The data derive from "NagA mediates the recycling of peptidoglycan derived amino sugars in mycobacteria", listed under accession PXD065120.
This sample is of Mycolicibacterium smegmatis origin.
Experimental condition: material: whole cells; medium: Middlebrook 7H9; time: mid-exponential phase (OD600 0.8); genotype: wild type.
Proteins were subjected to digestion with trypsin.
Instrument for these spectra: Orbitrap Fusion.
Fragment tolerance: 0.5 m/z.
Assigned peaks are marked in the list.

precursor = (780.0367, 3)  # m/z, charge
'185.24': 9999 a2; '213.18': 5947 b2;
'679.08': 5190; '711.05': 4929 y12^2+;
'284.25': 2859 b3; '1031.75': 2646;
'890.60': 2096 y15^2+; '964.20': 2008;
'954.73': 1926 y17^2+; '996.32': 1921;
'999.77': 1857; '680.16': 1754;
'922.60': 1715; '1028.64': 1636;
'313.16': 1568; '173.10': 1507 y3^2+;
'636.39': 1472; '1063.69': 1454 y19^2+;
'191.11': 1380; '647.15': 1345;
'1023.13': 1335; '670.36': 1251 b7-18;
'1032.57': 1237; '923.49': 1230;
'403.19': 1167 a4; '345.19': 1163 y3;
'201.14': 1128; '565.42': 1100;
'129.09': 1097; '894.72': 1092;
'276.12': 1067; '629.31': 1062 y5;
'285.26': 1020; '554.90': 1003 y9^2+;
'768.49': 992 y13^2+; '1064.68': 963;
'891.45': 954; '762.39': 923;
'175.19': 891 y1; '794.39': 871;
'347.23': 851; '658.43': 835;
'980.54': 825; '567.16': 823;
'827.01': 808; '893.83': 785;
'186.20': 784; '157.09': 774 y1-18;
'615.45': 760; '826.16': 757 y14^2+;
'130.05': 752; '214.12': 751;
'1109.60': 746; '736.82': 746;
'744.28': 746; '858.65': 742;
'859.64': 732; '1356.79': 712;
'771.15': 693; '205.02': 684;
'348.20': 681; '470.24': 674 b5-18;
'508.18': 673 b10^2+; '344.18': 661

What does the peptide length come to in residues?
Number of residues: 21.

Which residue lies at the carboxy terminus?
It is arginine (R).

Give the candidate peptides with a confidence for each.
VIAFGAEDDPSKFNM[+15.9949]AHM[+15.9949]GLR
Match probability: 99%
Lower-ranked matches: -

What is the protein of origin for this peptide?
glycogen phosphorylase (MSMEG_4915, A0R1Y2), residues 361 to 381.

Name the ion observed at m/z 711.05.
The ion observed at m/z 711.05 is y12^2+. It represents the last 12 residues (PSKFNMAHMGLR), charge 2+.

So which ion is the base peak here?
m/z 185.24 corresponds to a2, i.e. the first 2 residues (VI), charge 1+, minus CO.